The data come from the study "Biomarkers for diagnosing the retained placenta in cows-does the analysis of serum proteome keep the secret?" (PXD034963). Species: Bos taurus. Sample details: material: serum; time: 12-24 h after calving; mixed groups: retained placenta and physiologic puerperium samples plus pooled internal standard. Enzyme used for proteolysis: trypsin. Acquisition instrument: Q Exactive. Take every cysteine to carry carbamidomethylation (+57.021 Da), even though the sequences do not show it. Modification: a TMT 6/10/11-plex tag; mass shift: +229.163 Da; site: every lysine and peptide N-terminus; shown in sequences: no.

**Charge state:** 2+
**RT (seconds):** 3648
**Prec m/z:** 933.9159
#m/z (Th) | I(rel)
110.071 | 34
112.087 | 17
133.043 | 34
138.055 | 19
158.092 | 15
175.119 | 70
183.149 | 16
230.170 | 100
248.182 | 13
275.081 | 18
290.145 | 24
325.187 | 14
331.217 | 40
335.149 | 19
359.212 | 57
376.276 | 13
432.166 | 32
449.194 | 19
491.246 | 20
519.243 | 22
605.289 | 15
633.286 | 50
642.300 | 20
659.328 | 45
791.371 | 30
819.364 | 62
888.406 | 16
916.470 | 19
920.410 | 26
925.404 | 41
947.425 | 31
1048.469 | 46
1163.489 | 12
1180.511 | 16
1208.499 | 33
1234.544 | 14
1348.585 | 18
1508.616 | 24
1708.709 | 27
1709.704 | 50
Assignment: ECNWQTCPINCR
Reliability: 0.99
Close rivals: -
Molecular formula: C73[13C]4H120N23[15N]O24S3 | Calculated mass: 1865.8174 Da | Matched intensity: 80% | Cleavages seen: 10 of 11 | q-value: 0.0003 | Source protein: Complement component C6 (C6, Q29RU4) | Protein positions: 72-83 | Taxon: Bos taurus | Residues the ladder does not order: P8-I9
What each peak is: 112.087 -> imm R-NH3; 133.043 -> imm C(cam); 158.092 -> y1-NH3; 175.119 -> y1; 230.170 -> whole tag; 275.081 -> CN internal; 325.187 -> PIN internal; 331.217 -> a1; 335.149 -> y2; 359.212 -> b1; 432.166 -> y3-NH3; 449.194 -> y3; 491.246 -> a2; 519.243 -> b2; 605.289 -> a3; 633.286 -> b3; 642.300 -> y5-NH3; 659.328 -> y5; 791.371 -> a4; 819.364 -> b4; 920.410 -> y7; 925.404 -> precursor-NH3^2+; 947.425 -> b5; 1048.469 -> b6; 1180.511 -> a7; 1208.499 -> b7; 1234.544 -> y9; 1348.585 -> y10; 1508.616 -> y11